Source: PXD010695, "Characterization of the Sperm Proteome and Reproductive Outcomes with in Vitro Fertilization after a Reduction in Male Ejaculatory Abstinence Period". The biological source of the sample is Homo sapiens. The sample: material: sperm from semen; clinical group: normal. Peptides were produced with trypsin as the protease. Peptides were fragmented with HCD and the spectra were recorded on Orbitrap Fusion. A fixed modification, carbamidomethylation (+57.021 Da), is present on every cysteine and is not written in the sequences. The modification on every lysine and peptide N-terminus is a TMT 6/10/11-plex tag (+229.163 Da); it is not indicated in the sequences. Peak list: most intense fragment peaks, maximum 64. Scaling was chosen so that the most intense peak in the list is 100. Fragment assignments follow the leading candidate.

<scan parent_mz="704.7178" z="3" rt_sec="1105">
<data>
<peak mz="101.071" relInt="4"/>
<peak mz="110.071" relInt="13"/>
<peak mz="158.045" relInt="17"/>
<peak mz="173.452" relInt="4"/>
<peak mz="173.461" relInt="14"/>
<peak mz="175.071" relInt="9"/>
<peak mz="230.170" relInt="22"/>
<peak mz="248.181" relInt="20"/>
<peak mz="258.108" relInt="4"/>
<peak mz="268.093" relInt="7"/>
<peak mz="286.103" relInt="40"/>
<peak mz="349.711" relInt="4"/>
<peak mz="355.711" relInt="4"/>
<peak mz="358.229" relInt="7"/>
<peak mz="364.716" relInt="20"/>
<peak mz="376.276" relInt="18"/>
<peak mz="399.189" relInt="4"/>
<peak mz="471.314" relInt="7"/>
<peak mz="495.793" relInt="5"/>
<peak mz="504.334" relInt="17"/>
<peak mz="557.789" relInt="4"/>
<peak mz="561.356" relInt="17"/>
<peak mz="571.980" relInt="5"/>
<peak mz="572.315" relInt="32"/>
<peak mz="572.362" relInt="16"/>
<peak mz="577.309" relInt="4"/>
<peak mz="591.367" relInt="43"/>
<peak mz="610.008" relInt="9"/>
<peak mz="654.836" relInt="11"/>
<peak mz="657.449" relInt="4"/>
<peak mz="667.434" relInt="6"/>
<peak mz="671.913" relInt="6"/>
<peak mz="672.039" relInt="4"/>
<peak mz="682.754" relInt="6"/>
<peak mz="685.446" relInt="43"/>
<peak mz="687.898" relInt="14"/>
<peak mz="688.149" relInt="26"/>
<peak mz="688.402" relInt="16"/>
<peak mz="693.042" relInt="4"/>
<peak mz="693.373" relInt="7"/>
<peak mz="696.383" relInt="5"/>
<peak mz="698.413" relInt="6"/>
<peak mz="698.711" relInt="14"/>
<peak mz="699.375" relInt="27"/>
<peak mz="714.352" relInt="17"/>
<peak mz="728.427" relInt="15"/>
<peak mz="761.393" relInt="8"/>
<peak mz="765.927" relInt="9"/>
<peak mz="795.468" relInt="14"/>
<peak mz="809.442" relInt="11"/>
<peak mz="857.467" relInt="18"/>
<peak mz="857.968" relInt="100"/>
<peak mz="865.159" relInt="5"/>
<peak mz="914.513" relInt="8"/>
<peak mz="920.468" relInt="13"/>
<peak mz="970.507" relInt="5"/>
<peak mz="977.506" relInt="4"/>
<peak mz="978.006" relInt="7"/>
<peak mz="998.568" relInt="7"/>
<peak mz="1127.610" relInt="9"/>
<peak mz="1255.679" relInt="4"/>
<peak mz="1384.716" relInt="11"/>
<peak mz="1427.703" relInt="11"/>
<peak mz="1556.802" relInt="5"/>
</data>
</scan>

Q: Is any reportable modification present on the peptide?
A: Yes. Modification(s): deamidation on Q7.

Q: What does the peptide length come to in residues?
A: Number of residues: 14.

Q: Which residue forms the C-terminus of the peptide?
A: That is lysine (K).

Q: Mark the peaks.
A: 101.071 [immonium Q], 110.071 [immonium H], 230.170 [cleaved tag], 355.711 [y4-18^2], 358.229 [b1], 364.716 [y4^2], 376.276 [y1], 471.314 [b2], 504.334 [y2], 557.789 [y7^2], 572.362 [b3], 591.367 [y3], 657.449 [a4], 667.434 [b4-18], 685.446 [b4], 698.711 [precursor-18^3], 714.352 [y10^2], 728.427 [y4], 761.393 [b11^2], 857.467 [y5], 998.568 [b7], 1127.610 [b8], 1255.679 [b9], 1384.716 [b10], 1427.703 [y10]

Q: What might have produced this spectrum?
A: QITIPSQ[+0.9840]EQEHSQK [confident]

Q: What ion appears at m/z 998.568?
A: Ion: b7. m/z: 998.568. Corresponds to the first 7 residues (QITIPSQ), charge 1+.

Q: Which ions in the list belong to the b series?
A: b1, b2, b3, b4, b7, b8, b9, b10 and b11.

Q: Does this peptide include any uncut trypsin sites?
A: The peptide contains none.